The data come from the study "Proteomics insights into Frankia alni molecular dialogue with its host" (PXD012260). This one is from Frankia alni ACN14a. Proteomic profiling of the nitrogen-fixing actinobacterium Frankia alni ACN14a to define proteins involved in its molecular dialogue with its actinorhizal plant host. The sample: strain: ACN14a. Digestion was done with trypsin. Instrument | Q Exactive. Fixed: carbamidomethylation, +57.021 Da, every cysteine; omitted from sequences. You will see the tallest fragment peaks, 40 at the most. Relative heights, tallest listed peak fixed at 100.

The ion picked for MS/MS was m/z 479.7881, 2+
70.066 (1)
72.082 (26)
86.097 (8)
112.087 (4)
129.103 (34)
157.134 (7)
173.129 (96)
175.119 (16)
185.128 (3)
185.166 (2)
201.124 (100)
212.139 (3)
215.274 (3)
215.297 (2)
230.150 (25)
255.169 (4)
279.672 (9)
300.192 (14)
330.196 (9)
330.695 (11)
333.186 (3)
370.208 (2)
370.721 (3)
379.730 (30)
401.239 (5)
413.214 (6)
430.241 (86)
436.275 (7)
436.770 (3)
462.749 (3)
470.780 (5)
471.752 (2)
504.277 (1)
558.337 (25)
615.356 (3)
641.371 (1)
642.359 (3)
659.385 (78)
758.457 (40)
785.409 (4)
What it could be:
#1 SLVTKPGTR | 0.99
Mods: none | Molecular formula: C41H75N13O13 | Precursor error: +1.0 ppm | Explained intensity: 88% | Backbone bonds with an ion: 7 of 8 | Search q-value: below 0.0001 | Source protein: Uncharacterized protein (FRAAL1951, Q0RPD2) | Location: 2-10 | Measured neutral mass: 957.562 Da
Peak identities:
b2: 201.12
a2: 173.13
y4: 430.24
y6: 659.39
y7: 758.46
y7^2+: 379.73
V immonium: 72.08
int TK: 230.15
y5: 558.34
y1: 175.12
b3: 300.19
y5^2+: 279.67
y6^2+: 330.20
L/I immonium: 86.10
y8^2+: 436.28
y4-NH3: 413.21
b4: 401.24
p-H2O^2+: 470.78
R-NH3 immonium: 112.09
int TK-H2O: 212.14
y3: 333.19
y7-H2O^2+: 370.72
y6-NH3: 642.36
P immonium: 70.07
y6-H2O: 641.37